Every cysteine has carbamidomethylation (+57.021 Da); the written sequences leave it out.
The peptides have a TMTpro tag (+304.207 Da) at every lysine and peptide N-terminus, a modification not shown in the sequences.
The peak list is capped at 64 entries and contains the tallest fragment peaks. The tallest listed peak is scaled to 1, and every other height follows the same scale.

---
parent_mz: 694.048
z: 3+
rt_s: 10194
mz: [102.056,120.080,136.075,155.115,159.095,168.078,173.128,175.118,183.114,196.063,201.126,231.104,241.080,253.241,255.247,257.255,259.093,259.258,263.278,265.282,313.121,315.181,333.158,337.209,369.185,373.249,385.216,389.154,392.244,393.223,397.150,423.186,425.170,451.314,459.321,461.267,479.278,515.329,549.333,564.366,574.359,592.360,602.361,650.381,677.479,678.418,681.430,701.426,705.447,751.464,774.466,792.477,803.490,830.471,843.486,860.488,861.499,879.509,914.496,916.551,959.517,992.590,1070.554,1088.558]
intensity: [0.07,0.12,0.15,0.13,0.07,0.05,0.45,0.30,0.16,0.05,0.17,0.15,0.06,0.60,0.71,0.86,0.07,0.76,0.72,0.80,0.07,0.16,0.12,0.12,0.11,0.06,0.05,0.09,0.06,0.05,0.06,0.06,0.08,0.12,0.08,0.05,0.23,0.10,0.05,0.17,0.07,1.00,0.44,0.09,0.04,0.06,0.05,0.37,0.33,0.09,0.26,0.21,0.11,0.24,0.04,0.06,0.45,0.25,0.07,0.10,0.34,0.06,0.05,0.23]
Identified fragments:
mz,ion
175.12,y1 +R
515.33,y4 +ILN
602.36,y5 +S
701.43,y6 +V
830.47,y7 +E
959.52,y8 +E
1088.56,y9 +E
392.24,b1 +S
479.28,b2 +S
592.36,b3 +L
705.45,b4 +I
792.48,b5 +S
879.51,b6 +S
992.59,b7 +L
385.22,y3-NH3
1070.55,y9-H2O
461.27,b2-H2O
574.36,b3-H2O
774.47,b5-H2O
861.50,b6-H2O
564.37,a3
102.06,immonium E
What it could be:
1) SSLISSLEEEVSILNR | 0.99
Mods: only the fixed ones; Chemical formula: C83[13C]7H155N21[15N]2O32; Matched intensity: 40%; Cleavages seen: 13 of 15; Observed mass: 2079.122 Da; Order taken from the database: I13-N15

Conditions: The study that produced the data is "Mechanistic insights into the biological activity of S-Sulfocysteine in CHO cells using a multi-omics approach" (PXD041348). The sample analysed here came from Cricetulus griseus. Sample conditions: run type: fraction series; strain: CHO-K1 GS; material: cells; extract: tryptic peptides, high pH reversed-phase fraction; fraction: fraction 3. The protein sample was treated with trypsin for digestion. The instrument was timsTOF Pro.